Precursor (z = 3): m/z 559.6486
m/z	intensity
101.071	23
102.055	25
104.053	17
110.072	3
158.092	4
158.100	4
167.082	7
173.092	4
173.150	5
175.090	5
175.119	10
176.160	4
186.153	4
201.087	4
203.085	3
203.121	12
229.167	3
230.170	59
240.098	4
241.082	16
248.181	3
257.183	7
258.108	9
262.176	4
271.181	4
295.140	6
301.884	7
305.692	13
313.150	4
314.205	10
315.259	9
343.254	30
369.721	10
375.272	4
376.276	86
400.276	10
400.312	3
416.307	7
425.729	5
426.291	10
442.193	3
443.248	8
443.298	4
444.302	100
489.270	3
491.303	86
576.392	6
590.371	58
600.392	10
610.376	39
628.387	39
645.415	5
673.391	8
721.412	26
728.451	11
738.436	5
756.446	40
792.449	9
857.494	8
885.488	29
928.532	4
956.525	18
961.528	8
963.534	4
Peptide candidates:
#1 (+229.16)-LTPSQEAMVDK(+229.16) - very strong
Mods: a TMT 6/10/11-plex tag on the N-terminus and a TMT 6/10/11-plex tag on K11; Formula: C67[13C]8H127N15[15N]2O23S; Calculated mass: 1675.9221 Da; Precursor error: +1.1 ppm; Protein: Ryanodine receptor 2 (Ryr2, E9Q401); Protein's organism: Mus musculus; Measured neutral mass: 1675.924 Da
Peak identities: b2 at 444.302; y1 at 376.276; y2 at 491.303; whole tag at 230.170; y3 at 590.371; b5 at 756.446; b4-H2O at 610.376; b4 at 628.387; b1 at 343.254; b6 at 885.488; y4 at 721.412; immonium E at 102.055; immonium Q at 101.071; b7 at 956.525; immonium M at 104.053; a5 at 728.451; b2-H2O at 426.291; a4 at 600.392; y5 at 792.449; internal QE at 258.108; a1 at 315.259; a6 at 857.494; a2 at 416.307; internal PSQ-H2O at 295.140; internal AM-CO at 175.090; b5-H2O at 738.436; internal EA at 201.087; a7 at 928.532; internal PSQ at 313.150; internal QE-H2O at 240.098; internal EA-CO at 173.092; internal PSQE at 442.193; internal AM at 203.085

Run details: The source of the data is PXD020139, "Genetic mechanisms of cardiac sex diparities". Derived from Mus musculus. Conditions of this sample: material: heart; mixed conditions: sexes and strains or genotypes in one TMT set; fraction: 3. The protease here was trypsin. MS/MS on Q Exactive HF, fragmentation by HCD.